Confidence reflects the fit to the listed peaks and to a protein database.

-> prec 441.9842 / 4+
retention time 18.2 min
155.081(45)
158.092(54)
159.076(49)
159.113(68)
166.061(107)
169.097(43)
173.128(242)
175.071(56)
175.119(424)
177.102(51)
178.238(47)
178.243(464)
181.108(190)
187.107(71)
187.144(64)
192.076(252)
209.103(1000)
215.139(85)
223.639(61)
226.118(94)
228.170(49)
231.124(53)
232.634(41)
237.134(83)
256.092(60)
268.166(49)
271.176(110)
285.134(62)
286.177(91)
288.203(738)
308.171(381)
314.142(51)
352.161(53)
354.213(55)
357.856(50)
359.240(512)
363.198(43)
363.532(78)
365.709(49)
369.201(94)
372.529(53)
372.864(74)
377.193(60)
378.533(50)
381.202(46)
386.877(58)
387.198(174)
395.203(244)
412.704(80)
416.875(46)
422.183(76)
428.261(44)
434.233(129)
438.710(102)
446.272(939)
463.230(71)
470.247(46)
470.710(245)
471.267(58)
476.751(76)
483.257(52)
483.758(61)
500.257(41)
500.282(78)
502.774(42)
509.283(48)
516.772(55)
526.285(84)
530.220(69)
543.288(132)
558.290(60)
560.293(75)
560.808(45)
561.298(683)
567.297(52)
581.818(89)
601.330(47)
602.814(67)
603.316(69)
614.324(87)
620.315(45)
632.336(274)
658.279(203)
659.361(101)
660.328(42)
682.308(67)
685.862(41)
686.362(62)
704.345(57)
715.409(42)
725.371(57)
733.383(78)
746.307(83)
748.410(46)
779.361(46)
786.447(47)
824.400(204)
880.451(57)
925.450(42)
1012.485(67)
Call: AHVSPQKHFTADSALR 0.99
Mods: none | Chemical formula: C77H121N25O23 | Calculated mass: 1763.9067 Da | Precursor error: +0.6 ppm | Explained intensity: 59% | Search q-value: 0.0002 | Protein match: Protein bassoon (BSN, Q9UPA5) | Location: 2820-2835 | Observed mass: 1763.908 Da | Order not fixed by the main ion series: A1-H2, P5-Q6
Ion assignments: [(158.09, "y1-NH3"), (159.08, "internal SA"), (159.11, "internal VS-CO"), (169.10, "internal VS-H2O"), (175.12, "y1"), (181.11, "a2"), (187.11, "internal VS"), (209.10, "b2"), (223.64, "y4++"), (226.12, "internal PQ"), (237.13, "internal HV"), (271.18, "y2-NH3"), (285.13, "internal HF"), (288.20, "y2"), (308.17, "b3"), (354.21, "internal PQK"), (359.24, "y3"), (377.19, "b4-H2O"), (378.53, "b10+++"), (395.20, "b4"), (428.26, "y4-H2O"), (434.23, "b8-H2O++"), (446.27, "y4"), (500.26, "y9-H2O++"), (516.77, "b9++"), (543.29, "y5-H2O"), (558.29, "b10-H2O++"), (561.30, "y5"), (567.30, "b10++"), (602.81, "b11++"), (603.32, "b11++ iso1"), (614.32, "y6-H2O"), (620.32, "b6"), (632.34, "y6"), (660.33, "b12++"), (685.86, "y12++"), (686.36, "y12++ iso1"), (733.38, "y7"), (748.41, "b7"), (880.45, "y8")]

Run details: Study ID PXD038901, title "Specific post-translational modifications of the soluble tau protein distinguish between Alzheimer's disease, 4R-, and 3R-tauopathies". Sample origin: Homo sapiens. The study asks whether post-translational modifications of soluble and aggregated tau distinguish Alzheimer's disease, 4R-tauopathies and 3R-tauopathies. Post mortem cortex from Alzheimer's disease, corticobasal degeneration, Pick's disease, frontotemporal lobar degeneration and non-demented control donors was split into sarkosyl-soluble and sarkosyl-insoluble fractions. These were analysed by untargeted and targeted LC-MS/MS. Sample conditions: material: post mortem brain cortex. Digestion was done with trypsin. Acquisition: HCD on Orbitrap Fusion Lumos.